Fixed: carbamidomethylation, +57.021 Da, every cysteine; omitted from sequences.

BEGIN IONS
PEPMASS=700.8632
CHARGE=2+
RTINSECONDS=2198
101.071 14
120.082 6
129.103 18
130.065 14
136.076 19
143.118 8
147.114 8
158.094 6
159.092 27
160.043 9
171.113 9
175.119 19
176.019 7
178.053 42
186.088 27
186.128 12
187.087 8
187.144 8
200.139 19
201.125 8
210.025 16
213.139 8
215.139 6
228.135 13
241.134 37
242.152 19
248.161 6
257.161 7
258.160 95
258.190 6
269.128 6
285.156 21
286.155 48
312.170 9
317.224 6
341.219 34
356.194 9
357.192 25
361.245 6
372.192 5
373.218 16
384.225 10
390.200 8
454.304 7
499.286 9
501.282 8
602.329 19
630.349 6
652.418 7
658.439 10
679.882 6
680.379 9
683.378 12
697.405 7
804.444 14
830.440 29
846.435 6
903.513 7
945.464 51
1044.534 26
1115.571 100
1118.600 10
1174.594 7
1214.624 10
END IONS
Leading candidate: WVAVDEVTQPTR (firm)
Modified residues: none; Elemental formula: C62H97N17O20; Mass error: +1.6 ppm; Intensity explained: 51%; Bond coverage: 9 of 11
Identified fragments:
m/z 175.119: y1
m/z 373.218: y3
m/z 501.282: y4
m/z 602.329: y5
m/z 830.440: y7
m/z 945.464: y8
m/z 1044.534: y9
m/z 1115.571: y10
m/z 1214.624: y11
m/z 286.155: b2
m/z 357.192: b3
m/z 158.094: y1-NH3
m/z 356.194: y3-NH3
m/z 683.378: y6-H2O
m/z 258.160: a2
m/z 143.118: VA-CO internal
m/z 171.113: VA internal
m/z 201.125: VT internal
m/z 101.071: imm(Q)
m/z 159.092: imm(W)

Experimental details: The peptides come from proteins digested with trypsin. These spectra were measured on Q Exactive.